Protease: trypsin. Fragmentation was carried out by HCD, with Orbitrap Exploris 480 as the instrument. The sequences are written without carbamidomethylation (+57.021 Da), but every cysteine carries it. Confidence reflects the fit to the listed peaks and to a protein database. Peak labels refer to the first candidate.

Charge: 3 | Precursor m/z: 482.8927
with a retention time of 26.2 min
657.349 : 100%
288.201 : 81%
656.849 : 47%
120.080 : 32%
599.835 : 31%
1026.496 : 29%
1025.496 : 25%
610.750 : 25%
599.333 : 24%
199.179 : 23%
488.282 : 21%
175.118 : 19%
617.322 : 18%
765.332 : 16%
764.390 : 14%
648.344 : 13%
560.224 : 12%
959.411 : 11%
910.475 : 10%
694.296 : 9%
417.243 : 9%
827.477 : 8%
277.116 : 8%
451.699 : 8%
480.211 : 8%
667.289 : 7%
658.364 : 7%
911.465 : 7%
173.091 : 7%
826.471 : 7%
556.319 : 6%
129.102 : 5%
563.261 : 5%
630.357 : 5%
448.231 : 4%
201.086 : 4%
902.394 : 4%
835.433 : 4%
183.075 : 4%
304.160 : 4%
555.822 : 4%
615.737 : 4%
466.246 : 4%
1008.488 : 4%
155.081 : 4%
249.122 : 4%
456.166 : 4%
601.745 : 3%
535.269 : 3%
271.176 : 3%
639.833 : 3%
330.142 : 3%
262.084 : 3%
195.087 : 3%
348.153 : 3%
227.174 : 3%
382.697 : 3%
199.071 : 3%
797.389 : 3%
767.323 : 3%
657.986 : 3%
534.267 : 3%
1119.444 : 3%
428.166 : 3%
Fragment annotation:
175.12  y1
199.18  a2
227.17  b2
271.18  y2-NH3
288.20  y2
448.23  y3
451.70  y7(2+)
456.17  TCGH internal
480.21  y8(2+)
560.22  y9(2+)
563.26  y4
601.75  y10-H2O(2+)
610.75  y10(2+)
667.29  y11(2+)
694.30  y5
765.33  y6
902.39  y7
959.41  y8
1119.44  y9
Likeliest peptide: LLTCGHAMDCLR [99%]
Modifications: only the fixed ones
Formula: C58H99N19O18S3
Calculated mass: 1445.6578 Da
Precursor error: -1.0 ppm
Explained intensity: 33%
Bonds covered: 11 of 11
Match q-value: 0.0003